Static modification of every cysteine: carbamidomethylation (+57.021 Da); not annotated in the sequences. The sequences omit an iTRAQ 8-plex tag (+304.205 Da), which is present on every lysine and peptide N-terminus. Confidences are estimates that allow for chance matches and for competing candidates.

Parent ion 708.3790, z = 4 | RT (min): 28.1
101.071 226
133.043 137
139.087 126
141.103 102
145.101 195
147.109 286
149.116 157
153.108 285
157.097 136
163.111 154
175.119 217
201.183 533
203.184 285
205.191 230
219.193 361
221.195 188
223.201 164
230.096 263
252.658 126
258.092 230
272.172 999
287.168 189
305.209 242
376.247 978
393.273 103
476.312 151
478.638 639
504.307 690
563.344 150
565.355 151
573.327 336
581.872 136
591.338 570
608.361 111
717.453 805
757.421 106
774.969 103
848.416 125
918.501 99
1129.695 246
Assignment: AQSPCFGDDDPAKKEPR
Reliability: very high
Next best: n/a
Modifications: only the fixed ones
Molecular formula: C101[13C]21H196N33[15N]3O38S
Explained intensity: 61%
Order not fixed by the main ion series: P4-C5, G7-D9, P11-E15
Explained peaks: imm(Q) 101.071, imm(C(cam)) 133.043, y1 175.119, internal PC-28 230.096, internal PC 258.092, y2 272.172, cleaved tag 305.209, b1 376.247, a2 476.312, y7(3+) 478.638, b2 504.307, a3 563.344, b3-18 573.327, b3 591.338, y7(2+) 717.453, y8(2+) 774.969, b5 848.416, y11(2+) 918.501

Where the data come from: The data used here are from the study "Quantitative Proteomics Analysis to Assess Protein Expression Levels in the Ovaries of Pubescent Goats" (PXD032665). Sample origin: Capra hircus. Recorded for this sample: strain: Anhui white goat; material: ovary; itraq mix: prepubertal and pubertal ovaries. Proteins were subjected to digestion with trypsin. The instrument in this experiment was Q Exactive HF.